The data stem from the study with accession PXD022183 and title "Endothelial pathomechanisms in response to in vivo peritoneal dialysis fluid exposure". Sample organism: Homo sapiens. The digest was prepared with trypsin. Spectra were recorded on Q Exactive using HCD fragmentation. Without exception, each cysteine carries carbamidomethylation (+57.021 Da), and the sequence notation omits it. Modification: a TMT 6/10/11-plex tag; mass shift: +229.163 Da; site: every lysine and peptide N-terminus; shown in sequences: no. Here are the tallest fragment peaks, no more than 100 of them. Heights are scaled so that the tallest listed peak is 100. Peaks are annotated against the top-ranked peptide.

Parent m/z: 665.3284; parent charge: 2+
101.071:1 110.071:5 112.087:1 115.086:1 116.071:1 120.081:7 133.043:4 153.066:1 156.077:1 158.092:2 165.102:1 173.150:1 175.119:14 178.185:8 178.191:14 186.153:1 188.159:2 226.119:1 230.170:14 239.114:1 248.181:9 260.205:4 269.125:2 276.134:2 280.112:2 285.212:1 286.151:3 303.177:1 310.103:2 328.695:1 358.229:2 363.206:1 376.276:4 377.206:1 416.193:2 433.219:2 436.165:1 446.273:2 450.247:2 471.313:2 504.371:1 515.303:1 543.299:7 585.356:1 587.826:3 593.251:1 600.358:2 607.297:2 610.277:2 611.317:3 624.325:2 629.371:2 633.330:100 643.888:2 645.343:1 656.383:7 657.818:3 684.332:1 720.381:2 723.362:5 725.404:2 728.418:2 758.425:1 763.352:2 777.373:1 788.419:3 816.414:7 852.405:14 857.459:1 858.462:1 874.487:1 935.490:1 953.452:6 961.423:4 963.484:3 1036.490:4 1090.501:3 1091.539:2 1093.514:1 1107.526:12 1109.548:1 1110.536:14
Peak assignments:
  175.119 y1 +R
  303.177 y2 +Q
  450.247 y3 +F
  610.277 y4 +C
  723.362 y5 +L
  852.405 y6 +E
  953.452 y7 +T
  377.206 b1 +M[Oxidation]
  607.297 b3 +TE
  720.381 b4 +L
  158.092 y1-NH3
  286.151 y2-NH3
  433.219 y3-NH3
  593.251 y4-NH3
  543.299 b3-CH4SO
  656.383 b4-CH4SO
  816.414 b5-CH4SO
  963.484 b6-CH4SO
  1091.539 b7-CH4SO
  633.330 precursor-CH4SO^2
  101.071 imm. Q
  112.087 imm. R-NH3
  120.081 imm. F
  133.043 imm. C(cam)
  230.170 intact tag
Leading candidate: M[Oxidation]TELCFQR [0.99]
Elemental formula: C53[13C]4H93N14[15N]O17S2; Calculated monoisotopic mass: 1328.6420 Da; Precursor mass error: +0.2 ppm; Backbone bonds with an ion: 7 of 7; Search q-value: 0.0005; Source protein: Mitochondrial import inner membrane translocase subunit Tim10 B (TIMM10B, Q9Y5J6); Position in protein: 24-31; Observed mass: 1328.642 Da